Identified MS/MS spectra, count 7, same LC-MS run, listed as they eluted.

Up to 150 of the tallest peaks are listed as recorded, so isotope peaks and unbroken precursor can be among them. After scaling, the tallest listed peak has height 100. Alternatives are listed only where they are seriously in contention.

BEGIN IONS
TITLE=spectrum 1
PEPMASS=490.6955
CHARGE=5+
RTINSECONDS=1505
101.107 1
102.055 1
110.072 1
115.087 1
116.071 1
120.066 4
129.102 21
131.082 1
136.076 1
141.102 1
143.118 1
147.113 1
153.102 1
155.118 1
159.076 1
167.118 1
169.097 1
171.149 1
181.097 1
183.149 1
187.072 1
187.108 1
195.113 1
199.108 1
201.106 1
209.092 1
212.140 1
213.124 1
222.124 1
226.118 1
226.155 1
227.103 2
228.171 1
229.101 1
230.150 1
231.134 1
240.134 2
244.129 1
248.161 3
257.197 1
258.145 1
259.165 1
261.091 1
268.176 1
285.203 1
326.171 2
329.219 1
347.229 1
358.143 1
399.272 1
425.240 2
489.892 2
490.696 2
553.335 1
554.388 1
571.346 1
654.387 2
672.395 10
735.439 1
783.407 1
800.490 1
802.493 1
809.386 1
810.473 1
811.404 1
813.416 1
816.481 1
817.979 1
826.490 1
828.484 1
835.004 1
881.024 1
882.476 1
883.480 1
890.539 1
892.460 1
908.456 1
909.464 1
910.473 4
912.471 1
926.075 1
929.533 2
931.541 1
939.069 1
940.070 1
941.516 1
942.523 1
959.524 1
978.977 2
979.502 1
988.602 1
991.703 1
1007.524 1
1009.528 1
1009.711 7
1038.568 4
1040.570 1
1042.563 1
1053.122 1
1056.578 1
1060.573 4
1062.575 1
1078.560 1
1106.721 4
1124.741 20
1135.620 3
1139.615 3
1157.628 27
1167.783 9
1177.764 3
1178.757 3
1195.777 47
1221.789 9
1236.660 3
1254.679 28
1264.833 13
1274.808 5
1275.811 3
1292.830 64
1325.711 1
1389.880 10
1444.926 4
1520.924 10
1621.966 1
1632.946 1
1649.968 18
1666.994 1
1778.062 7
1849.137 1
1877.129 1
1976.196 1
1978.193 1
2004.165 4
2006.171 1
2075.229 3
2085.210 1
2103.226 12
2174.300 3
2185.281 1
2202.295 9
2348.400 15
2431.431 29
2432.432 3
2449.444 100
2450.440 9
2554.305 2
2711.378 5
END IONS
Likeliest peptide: KRLRKAKKDAPPMEKPEVVKT [firm, 99%]
Chemical formula: C108H193N33O29S | Precursor error: +2.0 ppm | Matched intensity: 79% | Residues the ladder does not order: K1-R2, L3-R4, K5-K8, P16-E17
Ions assigned:
* 101.107 = a1
* 102.055 = y1-H2O
* 116.071 = y2-NH3(2+)
* 120.066 = y1
* 141.102 = internal-AP-CO
* 159.076 = internal-DA-CO
* 167.118 = internal-PP-CO
* 169.097 = internal-AP
* 187.072 = internal-DA
* 195.113 = internal-PP
* 199.108 = internal-PE-CO
* 201.106 = internal-PM-CO
* 209.092 = internal-PE-H2O
* 226.155 = internal-KP
* 227.103 = internal-PE
* 228.171 = internal-VK
* 229.101 = internal-PM
* 230.150 = y2-H2O
* 231.134 = y2-NH3
* 240.134 = internal-EK-H2O
* 244.129 = internal-KD
* 248.161 = y2
* 257.197 = internal-KK
* 258.145 = internal-EK
* 261.091 = internal-ME
* 268.176 = b2-NH3
* 285.203 = b2
* 326.171 = internal-PEV
* 329.219 = y3-H2O
* 347.229 = y3
* 358.143 = internal-PME
* 425.240 = internal-PEVV
* 490.696 = p(5+)
* 553.335 = internal-PEVVK
* 554.388 = b4
* 654.387 = y6-H2O
* 672.395 = y6
* 800.490 = y7
* 816.481 = b14-H2O(2+)
* 881.024 = b15-NH3(2+)
* 929.533 = y8
* 991.703 = b8-H2O
* 1009.711 = b8
* 1042.563 = y9-H2O
* 1060.573 = y9
* 1106.721 = b9-H2O
* 1124.741 = b9
* 1139.615 = y10-H2O
* 1157.628 = y10
* 1167.783 = a10
* 1177.764 = b10-H2O
* 1195.777 = b10
* 1236.660 = y11-H2O
* 1254.679 = y11
* 1264.833 = a11
* 1292.830 = b11
* 1325.711 = y12
* 1389.880 = b12
* 1520.924 = b13
* 1621.966 = a14
* 1632.946 = b14-NH3
* 1649.968 = b14
* 1778.062 = b15
* 2004.165 = b17
* 2075.229 = a18
* 2085.210 = b18-H2O
* 2103.226 = b18
* 2174.300 = a19
* 2185.281 = b19-NH3
* 2202.295 = b19
* 2449.444 = p
* 2450.440 = p 13C

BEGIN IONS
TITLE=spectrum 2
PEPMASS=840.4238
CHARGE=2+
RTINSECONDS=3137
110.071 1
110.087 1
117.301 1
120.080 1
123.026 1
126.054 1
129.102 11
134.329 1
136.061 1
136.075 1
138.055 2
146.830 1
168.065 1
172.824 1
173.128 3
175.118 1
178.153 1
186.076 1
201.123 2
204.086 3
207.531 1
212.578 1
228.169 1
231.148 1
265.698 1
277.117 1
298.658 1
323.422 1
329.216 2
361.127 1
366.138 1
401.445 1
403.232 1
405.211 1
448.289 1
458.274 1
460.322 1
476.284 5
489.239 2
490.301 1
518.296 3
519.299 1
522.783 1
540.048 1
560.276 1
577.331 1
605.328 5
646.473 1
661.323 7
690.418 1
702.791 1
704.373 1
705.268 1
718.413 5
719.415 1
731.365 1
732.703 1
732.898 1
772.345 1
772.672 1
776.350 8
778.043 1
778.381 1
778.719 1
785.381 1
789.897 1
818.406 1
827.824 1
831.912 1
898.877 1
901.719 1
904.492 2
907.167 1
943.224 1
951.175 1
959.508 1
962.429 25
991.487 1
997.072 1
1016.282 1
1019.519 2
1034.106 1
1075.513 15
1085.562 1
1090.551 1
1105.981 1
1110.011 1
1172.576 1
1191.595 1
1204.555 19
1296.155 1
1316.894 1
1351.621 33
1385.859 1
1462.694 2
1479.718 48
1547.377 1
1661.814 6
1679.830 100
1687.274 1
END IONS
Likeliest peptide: TVKFEIWDTAGQER [firm, 99%]
Chemical formula: C75H114N20O24 | Precursor error: +0.9 ppm | Matched intensity: 83% | Residues the ladder does not order: G11-E13
Ions assigned:
* 120.080 = imm F
* 173.128 = a2
* 175.118 = y1
* 201.123 = b2
* 228.169 = internal-VK
* 277.117 = internal-FE
* 329.216 = b3
* 405.211 = internal-KFE
* 448.289 = a4
* 458.274 = b4-H2O
* 476.284 = b4
* 489.239 = y4
* 518.296 = internal-KFEI
* 519.299 = internal-KFEI 13C
* 560.276 = y5
* 577.331 = a5
* 605.328 = b5
* 661.323 = y6
* 690.418 = a6
* 718.413 = b6
* 719.415 = b6 13C
* 776.350 = y7
* 789.897 = y13(2+)
* 831.912 = p-NH3(2+)
* 904.492 = b7
* 962.429 = y8
* 1019.519 = b8
* 1075.513 = y9
* 1191.595 = b10
* 1204.555 = y10
* 1351.621 = y11
* 1462.694 = y12-NH3
* 1479.718 = y12
* 1679.830 = p

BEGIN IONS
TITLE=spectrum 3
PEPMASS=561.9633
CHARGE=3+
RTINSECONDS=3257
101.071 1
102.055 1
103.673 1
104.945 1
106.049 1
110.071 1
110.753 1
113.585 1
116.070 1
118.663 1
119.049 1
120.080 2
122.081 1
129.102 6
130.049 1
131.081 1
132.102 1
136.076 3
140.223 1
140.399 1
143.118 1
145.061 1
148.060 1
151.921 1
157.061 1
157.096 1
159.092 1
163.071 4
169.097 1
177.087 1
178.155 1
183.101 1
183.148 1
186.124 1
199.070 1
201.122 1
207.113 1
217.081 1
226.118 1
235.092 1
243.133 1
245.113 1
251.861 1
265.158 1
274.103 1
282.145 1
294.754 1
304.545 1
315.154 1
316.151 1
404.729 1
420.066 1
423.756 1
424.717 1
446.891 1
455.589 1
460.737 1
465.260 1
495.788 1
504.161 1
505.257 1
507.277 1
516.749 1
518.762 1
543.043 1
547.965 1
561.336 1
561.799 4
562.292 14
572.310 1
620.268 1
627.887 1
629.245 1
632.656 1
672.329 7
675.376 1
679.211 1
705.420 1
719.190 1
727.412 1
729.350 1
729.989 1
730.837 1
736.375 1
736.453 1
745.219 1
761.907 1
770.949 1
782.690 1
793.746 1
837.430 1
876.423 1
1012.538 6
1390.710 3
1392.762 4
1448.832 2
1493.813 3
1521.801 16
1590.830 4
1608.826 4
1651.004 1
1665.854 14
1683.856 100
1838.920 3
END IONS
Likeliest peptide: GERTLDGFKKFLESG [good, 90%]
Chemical formula: C75H118N20O24 | Precursor error: +3.1 ppm | Matched intensity: 60% | Residues the ladder does not order: G1-D6, K9-L12
Ions assigned:
* 102.055 = imm E
* 120.080 = imm F
* 145.061 = y2-H2O
* 163.071 = y2
* 274.103 = y3-H2O
* 404.729 = y7(2+)
* 672.329 = b6
* 729.350 = b7
* 876.423 = b8
* 1012.538 = y9
* 1392.762 = b12
* 1493.813 = a13
* 1521.801 = b13
* 1590.830 = b14-H2O
* 1608.826 = b14
* 1683.856 = p

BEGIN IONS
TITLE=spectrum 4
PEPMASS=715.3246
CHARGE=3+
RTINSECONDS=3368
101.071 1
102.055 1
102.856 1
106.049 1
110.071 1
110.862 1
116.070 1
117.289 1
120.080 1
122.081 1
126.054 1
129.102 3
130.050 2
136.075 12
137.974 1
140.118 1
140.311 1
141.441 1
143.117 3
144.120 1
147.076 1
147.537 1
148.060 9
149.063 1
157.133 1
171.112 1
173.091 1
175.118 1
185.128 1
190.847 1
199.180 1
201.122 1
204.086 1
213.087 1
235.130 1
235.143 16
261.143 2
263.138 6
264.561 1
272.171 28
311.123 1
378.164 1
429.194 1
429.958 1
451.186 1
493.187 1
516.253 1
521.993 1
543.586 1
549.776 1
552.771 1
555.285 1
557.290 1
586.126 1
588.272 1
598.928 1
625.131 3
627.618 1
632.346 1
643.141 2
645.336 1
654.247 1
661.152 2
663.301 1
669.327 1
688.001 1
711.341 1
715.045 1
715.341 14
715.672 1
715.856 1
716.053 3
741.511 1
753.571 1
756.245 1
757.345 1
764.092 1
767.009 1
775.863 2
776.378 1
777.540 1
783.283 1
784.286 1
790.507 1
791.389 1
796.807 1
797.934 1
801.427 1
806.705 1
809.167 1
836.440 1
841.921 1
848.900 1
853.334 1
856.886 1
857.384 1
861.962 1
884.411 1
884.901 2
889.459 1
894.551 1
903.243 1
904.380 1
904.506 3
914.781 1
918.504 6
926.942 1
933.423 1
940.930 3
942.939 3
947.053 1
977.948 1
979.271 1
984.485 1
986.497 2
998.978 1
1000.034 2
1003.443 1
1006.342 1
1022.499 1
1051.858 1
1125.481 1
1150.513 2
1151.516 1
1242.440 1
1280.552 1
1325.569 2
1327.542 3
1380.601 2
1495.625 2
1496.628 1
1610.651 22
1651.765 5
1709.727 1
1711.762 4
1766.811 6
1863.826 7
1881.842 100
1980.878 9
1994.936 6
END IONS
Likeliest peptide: YVDDTEFVRFDSDAPDPR [good, 90%]
Chemical formula: C94H134N24O34 | Precursor error: +1.2 ppm | Matched intensity: 53% | Residues the ladder does not order: F7-V8, R9-D11, S12-D13, A14-D16
Ions assigned:
* 102.055 = imm E
* 120.080 = imm F
* 136.075 = imm Y
* 175.118 = y1
* 213.087 = internal-PD
* 235.143 = a2
* 263.138 = b2
* 272.171 = y2
* 378.164 = b3
* 493.187 = b4
* 555.285 = y5
* 588.272 = y10(2+)
* 711.341 = y12(2+)
* 757.345 = y7
* 775.863 = y13(2+)
* 1651.765 = y14
* 1766.811 = y15
* 1863.826 = y16-H2O
* 1881.842 = y16
* 1980.878 = y17

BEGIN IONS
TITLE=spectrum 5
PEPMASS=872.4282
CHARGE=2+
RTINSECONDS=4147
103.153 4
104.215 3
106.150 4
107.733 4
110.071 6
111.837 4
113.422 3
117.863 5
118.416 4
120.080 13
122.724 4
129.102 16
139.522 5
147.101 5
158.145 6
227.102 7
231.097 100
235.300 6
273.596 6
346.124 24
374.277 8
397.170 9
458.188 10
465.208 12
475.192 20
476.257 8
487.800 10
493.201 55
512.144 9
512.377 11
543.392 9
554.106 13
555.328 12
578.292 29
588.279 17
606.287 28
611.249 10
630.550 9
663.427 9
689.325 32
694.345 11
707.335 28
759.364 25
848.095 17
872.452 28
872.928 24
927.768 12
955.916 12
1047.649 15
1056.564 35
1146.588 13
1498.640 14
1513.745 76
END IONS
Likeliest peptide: ETDWKVIAINVEDPD [good, 90%]
Chemical formula: C77H118N18O28 | Precursor error: +3.2 ppm | Matched intensity: 31% | Residues the ladder does not order: E1-T2, W4-V6, I7-I9, N10-D13, P14-D15
Ions assigned:
* 231.097 = b2
* 346.124 = b3
* 458.188 = internal-NVED
* 759.364 = b6
* 1056.564 = b9
* 1513.745 = b13

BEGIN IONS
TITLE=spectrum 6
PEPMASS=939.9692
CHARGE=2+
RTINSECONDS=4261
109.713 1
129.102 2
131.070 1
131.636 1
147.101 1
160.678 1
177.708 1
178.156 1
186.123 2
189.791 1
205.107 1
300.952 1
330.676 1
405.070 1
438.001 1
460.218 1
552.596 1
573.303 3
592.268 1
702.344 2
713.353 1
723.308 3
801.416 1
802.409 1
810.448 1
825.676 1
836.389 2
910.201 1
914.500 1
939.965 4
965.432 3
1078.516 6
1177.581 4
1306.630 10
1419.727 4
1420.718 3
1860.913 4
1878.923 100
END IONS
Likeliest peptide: (-17.03)-QYGKIEVIEIMTDRGSG [firm, 99%]
Chemical formula: C81H131N21O28S | Precursor error: +2.4 ppm | Matched intensity: 87% | Residues the ladder does not order: Q1-K4, T12-G17
Ions assigned:
* 460.218 = b4
* 573.303 = b5
* 592.268 = y6
* 702.344 = b6
* 723.308 = y7
* 801.416 = b7
* 836.389 = y8
* 914.500 = b8
* 939.965 = p(2+)
* 965.432 = y9
* 1078.516 = y10
* 1177.581 = y11
* 1306.630 = y12
* 1419.727 = y13
* 1420.718 = y13 13C
* 1878.923 = p

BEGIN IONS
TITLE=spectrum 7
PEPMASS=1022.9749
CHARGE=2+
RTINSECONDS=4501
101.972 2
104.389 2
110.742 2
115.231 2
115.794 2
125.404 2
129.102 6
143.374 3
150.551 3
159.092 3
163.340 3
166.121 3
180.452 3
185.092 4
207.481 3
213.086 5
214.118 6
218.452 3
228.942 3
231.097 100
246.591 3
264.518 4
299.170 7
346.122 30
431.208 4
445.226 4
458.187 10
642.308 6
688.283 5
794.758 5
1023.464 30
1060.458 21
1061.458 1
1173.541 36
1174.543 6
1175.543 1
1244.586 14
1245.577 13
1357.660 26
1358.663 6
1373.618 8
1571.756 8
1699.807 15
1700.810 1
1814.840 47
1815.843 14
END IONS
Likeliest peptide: DEGETDWKVIAINVEDPD [good, 90%]
Chemical formula: C88H133N21O35 | Precursor error: +3.9 ppm | Matched intensity: 73% | Residues the ladder does not order: D1-V9, N13-E15, P17-D18
Ions assigned:
* 159.092 = imm W
* 213.086 = y2-H2O
* 214.118 = internal-NV
* 231.097 = y2
* 299.170 = internal-AIN
* 346.122 = y3
* 458.187 = internal-NVED
* 688.283 = y6
* 1060.458 = b9
* 1061.458 = b9 13C
* 1173.541 = b10
* 1174.543 = b10 13C
* 1175.543 = b10 13C2
* 1244.586 = b11
* 1357.660 = b12
* 1358.663 = b12 13C
* 1699.807 = b15
* 1700.810 = b15 13C
* 1814.840 = b16
* 1815.843 = b16 13C

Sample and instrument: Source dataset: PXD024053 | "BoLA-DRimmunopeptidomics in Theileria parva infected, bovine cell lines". Species of origin: Bos taurus. Cell lysis, BoLA-I depletion then BoLA-DR immunoaffinity capture (ILA-21), acid elution, RP-HPLC fractionation with odd/even pooling; nanoLC-MS/MS on PepMap C18, HCD top20 on Orbitrap Fusion Lumos or Q Exactive HF-X. Keep in mind that nobody digested this sample with a protease before measuring it.